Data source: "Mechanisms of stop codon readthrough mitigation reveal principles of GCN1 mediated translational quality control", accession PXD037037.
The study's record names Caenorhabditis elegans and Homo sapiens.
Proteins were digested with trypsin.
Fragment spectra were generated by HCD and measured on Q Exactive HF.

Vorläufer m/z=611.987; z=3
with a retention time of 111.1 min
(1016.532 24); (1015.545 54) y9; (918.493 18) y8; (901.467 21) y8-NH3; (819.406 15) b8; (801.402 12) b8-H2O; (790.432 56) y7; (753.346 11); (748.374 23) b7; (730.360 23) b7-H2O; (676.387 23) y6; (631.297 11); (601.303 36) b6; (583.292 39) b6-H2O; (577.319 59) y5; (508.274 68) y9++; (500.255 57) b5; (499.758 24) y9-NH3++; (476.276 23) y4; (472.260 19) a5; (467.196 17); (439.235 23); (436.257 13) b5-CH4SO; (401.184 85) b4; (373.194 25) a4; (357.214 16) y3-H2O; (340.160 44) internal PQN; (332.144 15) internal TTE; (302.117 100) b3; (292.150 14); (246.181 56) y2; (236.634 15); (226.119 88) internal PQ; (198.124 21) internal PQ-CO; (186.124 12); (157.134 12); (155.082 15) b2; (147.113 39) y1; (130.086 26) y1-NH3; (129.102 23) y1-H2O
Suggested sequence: PGM(+15.99)VVTFAPQNVTTEVK
Conf.: 0.60
Runners-up: P(+15.99)GMVVTFAPQNVTTEVK [0.40]
The doubt is over which residue is modified.
Organism: Caenorhabditis elegans